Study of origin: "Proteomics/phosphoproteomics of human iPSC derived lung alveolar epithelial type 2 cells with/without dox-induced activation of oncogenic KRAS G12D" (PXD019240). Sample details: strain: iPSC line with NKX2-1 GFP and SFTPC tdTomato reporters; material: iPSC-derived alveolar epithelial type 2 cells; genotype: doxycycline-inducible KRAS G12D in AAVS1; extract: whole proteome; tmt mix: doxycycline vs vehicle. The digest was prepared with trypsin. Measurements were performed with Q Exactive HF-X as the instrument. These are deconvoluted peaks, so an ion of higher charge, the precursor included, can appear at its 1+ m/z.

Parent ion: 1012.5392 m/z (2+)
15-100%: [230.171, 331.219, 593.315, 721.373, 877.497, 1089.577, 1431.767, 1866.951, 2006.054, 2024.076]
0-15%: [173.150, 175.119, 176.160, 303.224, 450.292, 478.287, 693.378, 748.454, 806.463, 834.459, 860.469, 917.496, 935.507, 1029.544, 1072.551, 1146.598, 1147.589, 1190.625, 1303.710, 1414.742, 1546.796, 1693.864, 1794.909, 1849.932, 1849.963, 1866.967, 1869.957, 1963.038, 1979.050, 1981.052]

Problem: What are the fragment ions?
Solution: 175.119 [y1], 230.171 [tag ion], 303.224 [a1], 331.219 [b1], 450.292 [a2], 478.287 [b2], 593.315 [b3], 693.378 [a4], 721.373 [b4], 748.454 [y4], 806.463 [a5], 834.459 [b5], 860.469 [y5-NH3], 877.497 [y5], 917.496 [b6-H2O], 935.507 [b6], 1072.551 [y7-NH3], 1089.577 [y7], 1147.589 [b8], 1190.625 [y8], 1303.710 [y9], 1414.742 [y10-NH3], 1431.767 [y10], 1546.796 [y11], 1693.864 [y12], 1849.963 [b12], 2024.076 [p]

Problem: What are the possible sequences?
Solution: [TMT6plex]-TFDQLTPDESK[TMT6plex]ER, probability 0.99

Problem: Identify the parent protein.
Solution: Reticulocalbin-1 (RCN1, Q15293), residues 71 to 83.

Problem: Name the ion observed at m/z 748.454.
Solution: The identity of the m/z 748.454 peak is y4: the last 4 residues (SKER), charge 1+.

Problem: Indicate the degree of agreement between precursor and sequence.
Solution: The mass error is +0.5 ppm, as the calculated m/z is 1012.5387.